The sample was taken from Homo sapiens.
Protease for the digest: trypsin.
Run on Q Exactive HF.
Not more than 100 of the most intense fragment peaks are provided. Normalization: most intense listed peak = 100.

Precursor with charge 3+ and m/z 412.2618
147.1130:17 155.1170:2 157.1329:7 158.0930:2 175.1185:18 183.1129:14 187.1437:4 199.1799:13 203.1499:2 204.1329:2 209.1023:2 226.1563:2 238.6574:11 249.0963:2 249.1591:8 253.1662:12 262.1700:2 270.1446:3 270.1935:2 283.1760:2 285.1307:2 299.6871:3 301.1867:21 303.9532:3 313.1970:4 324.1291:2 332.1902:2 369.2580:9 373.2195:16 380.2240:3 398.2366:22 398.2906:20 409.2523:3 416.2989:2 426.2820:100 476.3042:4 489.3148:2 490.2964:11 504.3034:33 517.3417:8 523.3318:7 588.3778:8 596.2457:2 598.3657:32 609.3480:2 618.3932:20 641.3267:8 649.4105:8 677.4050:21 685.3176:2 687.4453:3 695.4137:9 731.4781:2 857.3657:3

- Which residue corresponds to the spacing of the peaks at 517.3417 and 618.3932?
  gap=101.0515; residue=threonine (T); residue mass=101.0477

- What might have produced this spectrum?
  IRPHITTLRK, probability 0.99

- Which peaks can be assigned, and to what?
  147.1130 y(1)+, 175.1185 b(3)-H2O++, 253.1662 b(2)-NH3+, 270.1935 b(2)+, 301.1867 y(5)-NH3++, 398.2906 y(3)-H2O+, 416.2989 y(3)+, 504.3034 b(4)+, 517.3417 y(4)+, 618.3932 y(5)+, 731.4781 y(6)+